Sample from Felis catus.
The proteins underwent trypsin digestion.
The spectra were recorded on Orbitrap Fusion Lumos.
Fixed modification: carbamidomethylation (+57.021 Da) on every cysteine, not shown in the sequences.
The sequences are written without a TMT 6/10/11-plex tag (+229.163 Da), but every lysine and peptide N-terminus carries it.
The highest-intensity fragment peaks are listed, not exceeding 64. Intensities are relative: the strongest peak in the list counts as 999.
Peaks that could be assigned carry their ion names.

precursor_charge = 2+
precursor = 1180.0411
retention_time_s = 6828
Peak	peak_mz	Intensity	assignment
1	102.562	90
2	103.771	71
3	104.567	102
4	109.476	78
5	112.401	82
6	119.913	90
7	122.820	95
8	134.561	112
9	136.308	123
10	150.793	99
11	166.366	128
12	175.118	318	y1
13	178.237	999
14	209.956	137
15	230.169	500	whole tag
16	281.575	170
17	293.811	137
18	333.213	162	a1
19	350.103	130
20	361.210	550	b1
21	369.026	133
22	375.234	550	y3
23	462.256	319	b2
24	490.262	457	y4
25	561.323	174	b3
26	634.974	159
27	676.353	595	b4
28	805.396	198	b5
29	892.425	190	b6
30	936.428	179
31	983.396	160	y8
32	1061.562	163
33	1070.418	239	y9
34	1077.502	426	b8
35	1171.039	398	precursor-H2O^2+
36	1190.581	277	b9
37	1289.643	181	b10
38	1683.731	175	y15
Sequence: MTVDESGQLVSCSMDDTVR
Certainty: 99%
Alternative assignments: none close
Modifications: only the fixed ones; Calculated monoisotopic mass: 2358.0704 Da; Precursor mass error: -1.2 ppm; Matched intensity: 64%; Cleavages seen: 13 of 18; Source protein: WD repeat domain 1 (WDR1, A0ABI7ZXA9); Species: Felis catus; Precursor neutral mass: 2358.068 Da; Stretches of unproven order: G7-Q8, C12-D15, T17-V18